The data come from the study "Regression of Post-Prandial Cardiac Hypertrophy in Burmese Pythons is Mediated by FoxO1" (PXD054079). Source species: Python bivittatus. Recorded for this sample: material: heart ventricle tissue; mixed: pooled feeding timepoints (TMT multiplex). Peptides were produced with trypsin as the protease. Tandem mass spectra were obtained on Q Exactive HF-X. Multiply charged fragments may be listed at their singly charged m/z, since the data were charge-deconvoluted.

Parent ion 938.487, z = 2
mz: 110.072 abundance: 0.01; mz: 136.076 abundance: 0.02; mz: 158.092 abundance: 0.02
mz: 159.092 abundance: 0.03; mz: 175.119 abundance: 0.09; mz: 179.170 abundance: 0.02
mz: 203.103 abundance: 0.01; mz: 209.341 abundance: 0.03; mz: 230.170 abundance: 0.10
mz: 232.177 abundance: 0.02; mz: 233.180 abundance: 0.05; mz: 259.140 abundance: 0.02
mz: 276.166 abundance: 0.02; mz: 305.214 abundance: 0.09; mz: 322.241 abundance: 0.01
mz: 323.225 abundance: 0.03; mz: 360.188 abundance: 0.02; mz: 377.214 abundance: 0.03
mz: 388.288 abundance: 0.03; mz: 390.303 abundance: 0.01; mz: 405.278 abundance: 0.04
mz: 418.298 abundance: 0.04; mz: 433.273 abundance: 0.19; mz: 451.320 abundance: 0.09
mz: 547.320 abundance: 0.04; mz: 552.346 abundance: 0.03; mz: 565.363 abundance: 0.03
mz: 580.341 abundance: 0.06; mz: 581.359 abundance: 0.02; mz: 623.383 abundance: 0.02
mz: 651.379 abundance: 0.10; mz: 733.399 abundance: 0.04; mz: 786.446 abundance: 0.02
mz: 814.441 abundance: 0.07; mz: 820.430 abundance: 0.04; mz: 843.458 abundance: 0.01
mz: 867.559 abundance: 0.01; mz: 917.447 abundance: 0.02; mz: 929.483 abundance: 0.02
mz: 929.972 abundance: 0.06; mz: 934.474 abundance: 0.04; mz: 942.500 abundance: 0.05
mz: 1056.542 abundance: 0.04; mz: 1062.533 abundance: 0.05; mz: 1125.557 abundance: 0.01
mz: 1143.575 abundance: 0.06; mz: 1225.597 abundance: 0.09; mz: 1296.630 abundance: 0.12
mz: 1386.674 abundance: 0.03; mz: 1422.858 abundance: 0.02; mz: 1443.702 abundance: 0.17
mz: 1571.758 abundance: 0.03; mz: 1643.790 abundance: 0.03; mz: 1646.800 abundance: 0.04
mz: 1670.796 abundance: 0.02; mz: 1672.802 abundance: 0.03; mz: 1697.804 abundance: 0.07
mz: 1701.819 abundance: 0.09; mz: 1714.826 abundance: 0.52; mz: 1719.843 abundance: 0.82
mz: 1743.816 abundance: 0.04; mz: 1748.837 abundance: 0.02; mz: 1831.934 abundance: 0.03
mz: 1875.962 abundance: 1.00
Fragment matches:
1875.962 parent
433.273 b1
1443.702 y12
1296.630 y11
651.379 b3
1225.597 y10
175.119 y1
305.214 intact tag
814.441 b4
1143.575 b7
580.341 b2
929.972 parent-NH3²⁺
1062.533 y9
942.500 b5
405.278 a1
733.399 y6
547.320 y5
934.474 y8
820.430 y7
1056.542 b6
552.346 a2
377.214 y3
159.092 imm W
1386.674 b9
360.188 y3-NH3
917.447 y8-NH3
136.076 imm Y
259.140 y2-NH3
276.166 y2
786.446 a4
158.092 y1-NH3
929.483 parent-H2O²⁺
623.383 a3
1125.557 b7-H2O
Rank 1: (+304.21)-QFAYQNSWGITTR (confident)
Monoisotopic mass: 1874.9600 Da; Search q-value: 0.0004; Protein: Bifunctional glutamate/proline--tRNA ligase (EPRS, A0A9F5IZ24); Order not fixed by the main ion series: none